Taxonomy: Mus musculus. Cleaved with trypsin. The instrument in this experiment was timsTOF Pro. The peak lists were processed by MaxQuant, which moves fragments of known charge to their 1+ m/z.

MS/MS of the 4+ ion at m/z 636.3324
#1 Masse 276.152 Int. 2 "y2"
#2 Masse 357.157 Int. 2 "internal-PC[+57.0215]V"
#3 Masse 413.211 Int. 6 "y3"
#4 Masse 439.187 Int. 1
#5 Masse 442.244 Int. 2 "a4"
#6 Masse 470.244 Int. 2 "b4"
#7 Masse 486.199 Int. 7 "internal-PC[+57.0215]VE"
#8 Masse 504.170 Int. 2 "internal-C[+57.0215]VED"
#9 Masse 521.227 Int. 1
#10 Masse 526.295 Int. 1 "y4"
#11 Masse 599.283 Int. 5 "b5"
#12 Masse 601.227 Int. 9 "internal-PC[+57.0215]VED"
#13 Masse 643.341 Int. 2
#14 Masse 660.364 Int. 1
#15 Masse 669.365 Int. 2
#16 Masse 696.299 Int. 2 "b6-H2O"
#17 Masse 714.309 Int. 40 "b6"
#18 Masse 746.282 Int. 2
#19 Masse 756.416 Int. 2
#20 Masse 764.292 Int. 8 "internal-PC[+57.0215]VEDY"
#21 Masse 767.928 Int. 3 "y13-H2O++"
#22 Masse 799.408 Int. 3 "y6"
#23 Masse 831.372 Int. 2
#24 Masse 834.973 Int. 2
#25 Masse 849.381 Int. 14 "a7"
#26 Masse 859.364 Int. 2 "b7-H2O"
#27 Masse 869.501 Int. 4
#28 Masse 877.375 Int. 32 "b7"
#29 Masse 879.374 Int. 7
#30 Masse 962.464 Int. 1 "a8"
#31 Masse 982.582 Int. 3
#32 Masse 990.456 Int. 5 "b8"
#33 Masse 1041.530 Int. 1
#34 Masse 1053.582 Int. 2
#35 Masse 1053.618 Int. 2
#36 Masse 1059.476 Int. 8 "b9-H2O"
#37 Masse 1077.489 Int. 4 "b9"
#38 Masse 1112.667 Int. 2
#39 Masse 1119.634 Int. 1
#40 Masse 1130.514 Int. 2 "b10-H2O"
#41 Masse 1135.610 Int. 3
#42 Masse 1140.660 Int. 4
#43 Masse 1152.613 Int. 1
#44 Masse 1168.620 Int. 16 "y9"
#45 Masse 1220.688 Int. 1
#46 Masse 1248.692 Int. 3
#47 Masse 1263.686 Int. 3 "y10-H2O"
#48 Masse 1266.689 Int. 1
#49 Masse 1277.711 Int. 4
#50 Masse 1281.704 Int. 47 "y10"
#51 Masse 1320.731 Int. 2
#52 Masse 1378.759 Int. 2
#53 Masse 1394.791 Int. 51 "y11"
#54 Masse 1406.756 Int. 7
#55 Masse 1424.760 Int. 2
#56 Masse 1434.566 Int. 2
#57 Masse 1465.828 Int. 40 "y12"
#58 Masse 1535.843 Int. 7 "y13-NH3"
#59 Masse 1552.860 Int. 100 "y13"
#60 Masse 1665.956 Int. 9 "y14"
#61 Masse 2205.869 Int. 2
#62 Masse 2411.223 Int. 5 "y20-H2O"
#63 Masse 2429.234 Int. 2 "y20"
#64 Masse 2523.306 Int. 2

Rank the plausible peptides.
#1 LPC[+57.0215]VEDYLSAILNRVC[+57.0215]LLHEK 99%

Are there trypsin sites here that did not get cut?
1 altogether: after R14.

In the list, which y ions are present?
y2, y3, y4, y6, y9, y10, y11, y12, y13, y14 and y20.

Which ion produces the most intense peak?
What appears at m/z 1552.860 is y13, namely the last 13 residues (SAILNRVCLLHEK), charge 1+.